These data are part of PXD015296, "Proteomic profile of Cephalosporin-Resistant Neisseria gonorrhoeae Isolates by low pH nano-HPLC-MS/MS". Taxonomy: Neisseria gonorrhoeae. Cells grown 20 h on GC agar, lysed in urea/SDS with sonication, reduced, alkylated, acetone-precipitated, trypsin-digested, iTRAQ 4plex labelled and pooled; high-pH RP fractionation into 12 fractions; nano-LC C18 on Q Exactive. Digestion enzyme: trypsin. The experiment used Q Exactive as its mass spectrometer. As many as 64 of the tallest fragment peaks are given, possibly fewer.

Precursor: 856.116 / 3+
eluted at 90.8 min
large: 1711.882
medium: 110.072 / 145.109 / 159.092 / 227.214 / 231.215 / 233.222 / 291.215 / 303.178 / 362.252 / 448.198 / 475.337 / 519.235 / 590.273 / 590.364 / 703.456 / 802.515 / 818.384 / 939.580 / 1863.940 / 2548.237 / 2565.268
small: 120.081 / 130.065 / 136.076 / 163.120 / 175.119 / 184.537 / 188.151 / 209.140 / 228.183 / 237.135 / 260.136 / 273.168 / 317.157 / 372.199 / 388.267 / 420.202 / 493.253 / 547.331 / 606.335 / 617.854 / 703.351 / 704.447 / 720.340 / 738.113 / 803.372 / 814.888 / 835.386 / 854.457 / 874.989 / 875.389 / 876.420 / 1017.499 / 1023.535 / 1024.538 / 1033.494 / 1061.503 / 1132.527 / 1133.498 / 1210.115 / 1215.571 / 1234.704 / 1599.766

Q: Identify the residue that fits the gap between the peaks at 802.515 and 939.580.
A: With a residue mass of 137.059, histidine (H) matches the gap of 137.065.

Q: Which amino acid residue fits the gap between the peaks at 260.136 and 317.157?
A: The gap equals 57.021 and corresponds to glycine (G), which has a residue mass of 57.021.

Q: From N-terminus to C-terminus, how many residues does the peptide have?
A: The peptide has 22 residues.

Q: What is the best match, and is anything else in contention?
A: {"[iTRAQ4plex]-DGMAAIDGWATVTGHHVIDLAK[iTRAQ4plex]": 0.99}

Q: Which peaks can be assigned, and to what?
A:
291.215 y1
590.273 b5
939.580 y7
519.235 b4
475.337 y3
802.515 y6
818.384 b7
362.252 y2
110.072 Imm-H
448.198 b3
703.456 y5
145.109 tag ion
590.364 y4
159.092 Imm-W
420.202 a3
260.136 b1
874.989 y15++
1132.527 b10
703.351 b6
1215.571 b11-H2O
237.135 int(HV)
1234.704 y10
317.157 b2
617.854 y10++
209.140 int(HV-CO)

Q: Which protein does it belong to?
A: 1-(5-phosphoribosyl)-5-[(5-phosphoribosylamino)methylideneamino] imidazole-4-carboxamide isomerase (hisA, Q5FA22), residues 134 to 155.